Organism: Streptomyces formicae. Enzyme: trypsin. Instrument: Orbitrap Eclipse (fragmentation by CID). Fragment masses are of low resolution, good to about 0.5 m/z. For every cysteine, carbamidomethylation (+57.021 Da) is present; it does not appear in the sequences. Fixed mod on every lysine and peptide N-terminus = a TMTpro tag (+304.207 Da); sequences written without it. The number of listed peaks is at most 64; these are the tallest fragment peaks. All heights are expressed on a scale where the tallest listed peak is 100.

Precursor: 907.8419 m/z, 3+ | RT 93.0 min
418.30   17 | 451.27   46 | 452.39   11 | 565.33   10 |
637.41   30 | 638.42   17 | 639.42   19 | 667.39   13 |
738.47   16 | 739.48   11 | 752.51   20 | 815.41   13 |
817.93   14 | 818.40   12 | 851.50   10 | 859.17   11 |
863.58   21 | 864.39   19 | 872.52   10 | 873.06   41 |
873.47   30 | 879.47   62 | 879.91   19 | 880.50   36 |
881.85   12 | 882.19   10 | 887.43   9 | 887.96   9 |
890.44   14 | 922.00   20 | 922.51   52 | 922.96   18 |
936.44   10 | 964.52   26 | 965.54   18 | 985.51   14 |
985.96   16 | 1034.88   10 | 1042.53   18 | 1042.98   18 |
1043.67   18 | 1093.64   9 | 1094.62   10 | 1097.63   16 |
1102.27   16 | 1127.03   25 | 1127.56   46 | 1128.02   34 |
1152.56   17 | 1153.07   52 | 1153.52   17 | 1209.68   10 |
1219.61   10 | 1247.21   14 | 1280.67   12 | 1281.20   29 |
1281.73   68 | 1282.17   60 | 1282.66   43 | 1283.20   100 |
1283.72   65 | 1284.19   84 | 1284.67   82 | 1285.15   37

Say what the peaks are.
451.27 y_1, 639.42 y_3, 752.51 y_4, 851.50 y_5, 964.52 y_6, 1093.64 y_7, 922.51 y_13++, 1043.67 y_15++, 1153.07 y_17++, 418.30 b_1, 565.33 b_2, 1097.63 b_7, 815.41 b_11++, 879.91 b_12++, 936.44 b_13++, 985.96 b_14++, 1042.53 b_15++, 1127.03 b_17-H2O++, 452.39 y_1 isotope, 965.54 y_6 isotope

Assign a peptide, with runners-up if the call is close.
IFAQDFAPYRDELVLSTK
Certainty: very strong
Also possible: n/a

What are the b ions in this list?
b1, b2, b7, b11, b12, b13, b14 and b15.

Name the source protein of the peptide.
Putative ion channel subunit (KY5_5152c, A0A291QED4), residues 94 to 111.

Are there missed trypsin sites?
1 altogether: after R10.